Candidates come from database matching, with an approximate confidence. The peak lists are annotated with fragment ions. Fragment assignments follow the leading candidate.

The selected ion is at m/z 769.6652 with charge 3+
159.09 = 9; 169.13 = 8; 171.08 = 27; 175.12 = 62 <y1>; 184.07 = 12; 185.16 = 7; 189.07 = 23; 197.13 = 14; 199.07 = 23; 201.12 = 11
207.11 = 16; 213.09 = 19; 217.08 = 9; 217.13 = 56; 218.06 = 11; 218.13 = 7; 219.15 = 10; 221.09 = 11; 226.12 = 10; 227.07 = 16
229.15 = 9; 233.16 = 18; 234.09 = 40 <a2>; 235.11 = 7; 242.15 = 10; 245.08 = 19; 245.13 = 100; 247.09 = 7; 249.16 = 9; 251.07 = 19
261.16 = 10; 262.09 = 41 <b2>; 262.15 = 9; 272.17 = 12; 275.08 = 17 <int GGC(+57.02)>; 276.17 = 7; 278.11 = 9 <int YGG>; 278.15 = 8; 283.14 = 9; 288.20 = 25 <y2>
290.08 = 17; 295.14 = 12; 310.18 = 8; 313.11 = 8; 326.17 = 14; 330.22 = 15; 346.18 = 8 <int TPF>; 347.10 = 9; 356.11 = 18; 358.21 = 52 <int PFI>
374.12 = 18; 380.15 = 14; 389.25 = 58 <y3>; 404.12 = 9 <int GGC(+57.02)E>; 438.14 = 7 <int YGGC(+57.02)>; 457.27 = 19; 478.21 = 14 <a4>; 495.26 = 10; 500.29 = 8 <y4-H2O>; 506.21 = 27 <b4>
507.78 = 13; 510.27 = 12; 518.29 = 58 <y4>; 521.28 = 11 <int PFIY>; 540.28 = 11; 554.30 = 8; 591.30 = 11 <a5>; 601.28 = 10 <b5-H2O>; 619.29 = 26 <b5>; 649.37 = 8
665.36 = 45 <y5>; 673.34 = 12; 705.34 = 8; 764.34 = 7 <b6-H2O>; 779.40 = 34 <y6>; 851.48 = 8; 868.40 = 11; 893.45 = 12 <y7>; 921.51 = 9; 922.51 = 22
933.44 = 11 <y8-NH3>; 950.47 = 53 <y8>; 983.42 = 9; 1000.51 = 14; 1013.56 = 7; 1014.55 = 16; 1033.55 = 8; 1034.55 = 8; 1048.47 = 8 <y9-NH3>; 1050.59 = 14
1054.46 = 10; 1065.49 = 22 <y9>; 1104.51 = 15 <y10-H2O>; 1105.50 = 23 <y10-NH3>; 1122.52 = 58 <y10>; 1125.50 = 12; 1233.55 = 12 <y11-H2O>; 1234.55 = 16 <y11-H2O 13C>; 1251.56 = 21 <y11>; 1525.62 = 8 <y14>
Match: C(+57.02)TPFIYGGC(+57.02)EGN(+0.98)GNNFETLR (confidence 99%)
Mods: carbamidomethylation on C1, carbamidomethylation on C9 and deamidation on N12
Formula: C98H143N27O34S2
Mass error: +0.2 ppm
Explained intensity: 47%
Cleavages seen: 15 of 19
Neutral mass: 2305.974 Da
Order taken from the database: C1-T2, P3-F4, G7-C9

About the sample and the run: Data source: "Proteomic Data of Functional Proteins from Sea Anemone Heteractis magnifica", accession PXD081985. Sample conditions: organism: Heteractis magnifica; material: tentacle tissue. Proteins were subjected to digestion with trypsin. Instrument = Q Exactive; fragmentation = HCD.